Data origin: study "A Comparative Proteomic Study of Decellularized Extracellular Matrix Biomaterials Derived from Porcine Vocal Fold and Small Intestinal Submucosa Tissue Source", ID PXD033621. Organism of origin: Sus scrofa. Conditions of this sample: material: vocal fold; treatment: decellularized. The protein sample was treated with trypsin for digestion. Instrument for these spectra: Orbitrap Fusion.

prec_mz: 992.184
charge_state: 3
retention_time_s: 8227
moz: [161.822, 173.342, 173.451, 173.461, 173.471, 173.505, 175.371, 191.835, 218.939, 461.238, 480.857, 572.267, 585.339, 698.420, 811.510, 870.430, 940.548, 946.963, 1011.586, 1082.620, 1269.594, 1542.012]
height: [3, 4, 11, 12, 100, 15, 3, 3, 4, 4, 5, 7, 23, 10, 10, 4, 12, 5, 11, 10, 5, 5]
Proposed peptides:
1) GLSQADPSLDPTSPAVENLAAEILPAELR (0.90)
Modified residues: none
Calculated mass: 2973.5295 Da
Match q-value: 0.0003
Observed mass: 2973.530 Da
Fragment assignments: {"572.267": "b6", "585.339": "y5", "698.420": "y6", "811.510": "y7", "940.548": "y8", "1011.586": "y9", "1082.620": "y10", "1269.594": "b13"}